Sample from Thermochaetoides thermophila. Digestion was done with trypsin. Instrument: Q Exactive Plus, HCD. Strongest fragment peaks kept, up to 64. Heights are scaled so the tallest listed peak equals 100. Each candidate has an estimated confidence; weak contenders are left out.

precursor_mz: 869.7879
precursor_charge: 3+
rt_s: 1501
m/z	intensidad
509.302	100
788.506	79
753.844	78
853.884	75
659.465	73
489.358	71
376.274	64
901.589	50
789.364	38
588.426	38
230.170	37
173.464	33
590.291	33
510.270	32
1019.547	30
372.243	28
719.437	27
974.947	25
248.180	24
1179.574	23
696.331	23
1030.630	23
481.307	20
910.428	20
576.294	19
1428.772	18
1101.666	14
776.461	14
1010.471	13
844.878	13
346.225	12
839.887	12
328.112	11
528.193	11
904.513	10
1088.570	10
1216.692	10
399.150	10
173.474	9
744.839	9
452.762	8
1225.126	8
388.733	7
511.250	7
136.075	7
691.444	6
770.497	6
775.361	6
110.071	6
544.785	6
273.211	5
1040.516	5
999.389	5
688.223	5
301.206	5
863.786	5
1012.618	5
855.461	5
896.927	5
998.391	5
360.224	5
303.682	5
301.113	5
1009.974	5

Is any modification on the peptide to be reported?
Yes - a TMT 6/10/11-plex tag on the N-terminus, carbamidomethylation on C9 and a TMT 6/10/11-plex tag on K20.

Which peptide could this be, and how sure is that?
1. (+229.16)-AAHPLGQDC(+57.02)PDDAELEAVLK(+229.16) (near certain, 99%)

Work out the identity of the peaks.
imm(H)	110.071
tag ion	230.170
a1	273.211
GQD internal	301.113
b1	301.206
b4(2+)	303.682
PDD internal	328.112
b5(2+)	360.224
b2	372.243
y1	376.274
b6(2+)	388.733
PDDA internal	399.150
b7(2+)	452.762
a3	481.307
y2	489.358
b3	509.302
b8(2+)	510.270
PLGQD internal	511.250
PDDAE internal	528.193
y3	588.426
b9(2+)	590.291
y4	659.465
a5	691.444
b11(2+)	696.331
b5	719.437
b12-18(2+)	744.839
b12(2+)	753.844
y5-18	770.497
b6	776.461
y5	788.506
b13(2+)	789.364
b14-18(2+)	844.878
b14(2+)	853.884
parent-18(3+)	863.786
y6	901.589
b7	904.513
b15(2+)	910.428
b16(2+)	974.947
b17(2+)	1010.471
y7-18	1012.618
b8	1019.547
y7	1030.630
y8	1101.666
b9	1179.574
y9	1216.692
y11	1428.772

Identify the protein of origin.
RBR-type E3 ubiquitin transferase (CTHT_0008040, G0RZY2, Chaetomium thermophilum), residues 374 to 393.

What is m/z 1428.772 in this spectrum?
m/z 1428.772 is due to y11, that is, the last 11 residues (PDDAELEAVLK), charge 1+.